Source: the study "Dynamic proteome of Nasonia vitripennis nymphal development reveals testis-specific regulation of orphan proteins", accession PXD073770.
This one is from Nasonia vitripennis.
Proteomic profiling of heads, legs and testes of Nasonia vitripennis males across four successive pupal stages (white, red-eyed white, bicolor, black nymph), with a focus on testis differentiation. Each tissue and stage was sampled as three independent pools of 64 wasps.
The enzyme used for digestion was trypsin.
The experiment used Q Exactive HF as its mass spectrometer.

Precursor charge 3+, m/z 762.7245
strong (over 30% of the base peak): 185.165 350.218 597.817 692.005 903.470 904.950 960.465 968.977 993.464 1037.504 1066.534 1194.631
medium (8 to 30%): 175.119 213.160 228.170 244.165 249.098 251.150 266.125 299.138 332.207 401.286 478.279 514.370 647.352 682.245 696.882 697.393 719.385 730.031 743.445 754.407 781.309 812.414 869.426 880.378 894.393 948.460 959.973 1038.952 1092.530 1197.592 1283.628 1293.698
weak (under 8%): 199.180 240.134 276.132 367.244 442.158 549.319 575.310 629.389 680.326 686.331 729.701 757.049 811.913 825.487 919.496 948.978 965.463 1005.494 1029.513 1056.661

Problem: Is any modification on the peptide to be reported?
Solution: Yes, specifically carbamidomethylation on C13.

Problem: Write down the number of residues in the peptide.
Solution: Number of residues: 19.

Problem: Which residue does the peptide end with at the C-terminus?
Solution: That is arginine (R).

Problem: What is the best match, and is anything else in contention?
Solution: {"VIHQADDDVVKYC[Carbamidomethyl]NDILLR": "99%"}

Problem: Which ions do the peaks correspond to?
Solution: y1 = 175.119; y3 = 401.286; y4 = 514.370; y6 = 743.445; y7 = 903.470; y8 = 1066.534; y9 = 1194.631; y9++ = 597.817; y10 = 1293.698; y10++ = 647.352; y11++ = 696.882; y12++ = 754.407; y13++ = 811.913; y14++ = 869.426; y15++ = 904.950; y16++ = 968.977; y17++ = 1037.504; y17+++ = 692.005; y18+++ = 729.701; b2 = 213.160; b3 = 350.218; b4 = 478.279; b5 = 549.319; b8 = 894.393; b9 = 993.464; b10 = 1092.530; y16-H2O++ = 959.973; y16-NH3++ = 960.465; b3-H2O = 332.207; a2 = 185.165; a9 = 965.463; parent-NH3+++ = 757.049; int VK = 228.170; int IH = 251.150; int HQ = 266.125; y18+++ isotope = 730.031; y13++ isotope = 812.414